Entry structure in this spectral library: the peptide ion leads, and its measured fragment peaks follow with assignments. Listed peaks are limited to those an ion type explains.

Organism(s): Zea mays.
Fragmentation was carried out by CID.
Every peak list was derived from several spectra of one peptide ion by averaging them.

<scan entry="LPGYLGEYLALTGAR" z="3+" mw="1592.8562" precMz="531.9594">
<mass_to_charge>303.172 387.189 403.232 404.218 431.218 488.238 499.292 517.300 570.327 588.337 617.284 701.419 702.371 703.365 730.367 864.478 865.438 893.423 978.525 1006.508 1077.541</mass_to_charge>
<abundance>0.16 0.11 0.07 0.59 0.20 0.06 0.07 0.63 0.09 1.00 0.18 0.21 0.10 0.09 0.53 0.11 0.13 0.59 0.06 0.13 0.09</abundance>
<annotation>"y3" "y4-NH3" "a4" "y4" "b4" "int. PGYLG" "y5-H2O" "y5" "y6-H2O" "y6" "int. PGYLGE" "y7" "a7" "a7 isotope" "b7" "y8" "a8" "b8" "a9" "b9" "b10"</annotation>
</scan>
Match confidence: 99%